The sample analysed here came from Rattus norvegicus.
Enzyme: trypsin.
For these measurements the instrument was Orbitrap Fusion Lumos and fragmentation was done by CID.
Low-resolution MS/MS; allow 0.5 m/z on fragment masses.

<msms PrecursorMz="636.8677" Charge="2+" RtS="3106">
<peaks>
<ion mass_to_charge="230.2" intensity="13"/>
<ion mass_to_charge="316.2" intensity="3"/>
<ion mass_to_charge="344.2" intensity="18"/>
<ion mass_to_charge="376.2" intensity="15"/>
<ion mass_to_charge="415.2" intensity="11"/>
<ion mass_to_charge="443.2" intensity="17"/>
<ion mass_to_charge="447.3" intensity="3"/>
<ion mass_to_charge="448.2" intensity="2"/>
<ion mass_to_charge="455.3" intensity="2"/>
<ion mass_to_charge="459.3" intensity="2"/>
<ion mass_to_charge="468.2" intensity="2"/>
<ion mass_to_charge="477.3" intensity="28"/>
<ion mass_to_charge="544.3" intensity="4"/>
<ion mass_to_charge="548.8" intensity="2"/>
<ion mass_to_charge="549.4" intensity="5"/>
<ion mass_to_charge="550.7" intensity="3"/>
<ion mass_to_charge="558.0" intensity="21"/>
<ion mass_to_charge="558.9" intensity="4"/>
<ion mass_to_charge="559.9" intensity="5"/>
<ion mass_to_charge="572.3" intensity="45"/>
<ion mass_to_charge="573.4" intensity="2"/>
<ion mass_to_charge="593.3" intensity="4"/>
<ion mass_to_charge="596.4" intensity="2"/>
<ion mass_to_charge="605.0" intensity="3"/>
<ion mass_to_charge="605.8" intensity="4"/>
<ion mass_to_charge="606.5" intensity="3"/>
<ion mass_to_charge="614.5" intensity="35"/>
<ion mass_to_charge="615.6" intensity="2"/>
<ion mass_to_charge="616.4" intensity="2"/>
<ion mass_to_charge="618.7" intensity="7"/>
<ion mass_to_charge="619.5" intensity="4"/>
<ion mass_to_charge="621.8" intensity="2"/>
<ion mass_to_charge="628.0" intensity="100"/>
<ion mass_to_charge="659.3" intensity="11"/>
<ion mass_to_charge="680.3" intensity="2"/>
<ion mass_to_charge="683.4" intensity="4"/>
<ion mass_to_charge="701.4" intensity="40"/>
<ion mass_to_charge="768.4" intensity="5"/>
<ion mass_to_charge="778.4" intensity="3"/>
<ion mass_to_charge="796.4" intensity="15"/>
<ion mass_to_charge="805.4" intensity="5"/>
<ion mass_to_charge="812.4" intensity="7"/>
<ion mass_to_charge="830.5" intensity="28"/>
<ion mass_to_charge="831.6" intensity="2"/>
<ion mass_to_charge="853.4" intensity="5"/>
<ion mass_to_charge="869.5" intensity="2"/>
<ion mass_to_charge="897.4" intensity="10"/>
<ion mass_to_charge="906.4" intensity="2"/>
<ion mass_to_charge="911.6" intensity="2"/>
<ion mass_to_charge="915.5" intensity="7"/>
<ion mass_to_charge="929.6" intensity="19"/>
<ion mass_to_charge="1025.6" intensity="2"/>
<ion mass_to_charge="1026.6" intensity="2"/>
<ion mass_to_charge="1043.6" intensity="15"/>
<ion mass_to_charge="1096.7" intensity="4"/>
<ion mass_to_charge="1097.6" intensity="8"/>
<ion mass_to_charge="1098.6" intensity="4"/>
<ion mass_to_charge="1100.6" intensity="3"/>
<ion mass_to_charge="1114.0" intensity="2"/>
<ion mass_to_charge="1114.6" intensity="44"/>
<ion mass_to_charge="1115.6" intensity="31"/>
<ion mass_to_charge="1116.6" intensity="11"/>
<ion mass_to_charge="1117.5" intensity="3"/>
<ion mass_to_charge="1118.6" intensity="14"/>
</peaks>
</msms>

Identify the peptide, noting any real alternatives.
[TMT6plex]-NVESHTK[TMT6plex]
Confidence: almost certain

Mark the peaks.
a1 (316.2), b1 (344.2), y1 (376.2), a2 (415.2), b2 (443.2), y2-H2O (459.3), y2 (477.3), a3 (544.3), b3 (572.3), b3 iso1 (573.4), y3-H2O (596.4), y3 (614.5), y3 iso1 (615.6), prec-H2O^2+ (628.0), b4 (659.3), y4-H2O (683.4), y4 (701.4), a5 (768.4), b5-H2O (778.4), b5 (796.4), y5-H2O (812.4), y5 (830.5), y5 iso1 (831.6), a6 (869.5), b6 (897.4), y6-H2O (911.6), y6 (929.6)

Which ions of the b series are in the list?
b1, b2, b3, b4, b5 and b6.